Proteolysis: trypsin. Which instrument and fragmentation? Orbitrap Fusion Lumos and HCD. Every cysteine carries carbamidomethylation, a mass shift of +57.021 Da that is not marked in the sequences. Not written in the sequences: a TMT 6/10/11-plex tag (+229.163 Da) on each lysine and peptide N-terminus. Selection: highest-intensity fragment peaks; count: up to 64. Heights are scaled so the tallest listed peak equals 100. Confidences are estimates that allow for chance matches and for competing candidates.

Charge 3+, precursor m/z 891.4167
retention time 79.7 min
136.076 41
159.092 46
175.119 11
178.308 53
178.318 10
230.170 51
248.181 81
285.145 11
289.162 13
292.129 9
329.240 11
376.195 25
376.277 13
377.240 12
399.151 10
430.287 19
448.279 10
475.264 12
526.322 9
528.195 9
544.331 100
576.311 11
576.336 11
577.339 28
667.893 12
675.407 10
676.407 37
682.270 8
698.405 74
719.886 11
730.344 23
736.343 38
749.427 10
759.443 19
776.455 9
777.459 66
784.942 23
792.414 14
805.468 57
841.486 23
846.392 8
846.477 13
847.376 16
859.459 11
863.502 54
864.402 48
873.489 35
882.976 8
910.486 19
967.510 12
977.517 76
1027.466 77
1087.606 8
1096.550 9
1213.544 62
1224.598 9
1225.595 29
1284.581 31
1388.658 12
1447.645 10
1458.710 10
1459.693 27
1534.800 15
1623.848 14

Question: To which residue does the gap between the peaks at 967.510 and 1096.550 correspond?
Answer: It works out to 129.040, which fits glutamate (E) (residue mass 129.043).

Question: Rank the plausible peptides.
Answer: VTNPGPN(+0.98)GEEYAWYQCTVSGGR, 98%

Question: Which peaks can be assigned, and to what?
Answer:
Y immonium	136.076
W immonium	159.092
y1	175.119
tag ion	230.170
y3	289.162
int. YQ	292.129
b1	329.240
y4	376.195
int. PN(+0.98)GE	399.151
b2	430.287
y5	475.264
b3-H2O	526.322
int. PN(+0.98)GEE	528.195
b3	544.331
y6	576.311
b5	698.405
y7	736.343
y8-H2O	846.392
y8-NH3	847.376
y8	864.402
b7	910.486
b8	967.510
y9	1027.466
b9	1096.550
y10	1213.544
b10	1225.595
y11	1284.581
b11	1388.658
y12	1447.645
b12	1459.693

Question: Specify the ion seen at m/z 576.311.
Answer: For m/z 576.311, the assignment is y6: the last 6 residues (TVSGGR), charge 1+.

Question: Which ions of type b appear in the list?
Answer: b1, b2, b3, b5, b7, b8, b9, b10, b11 and b12.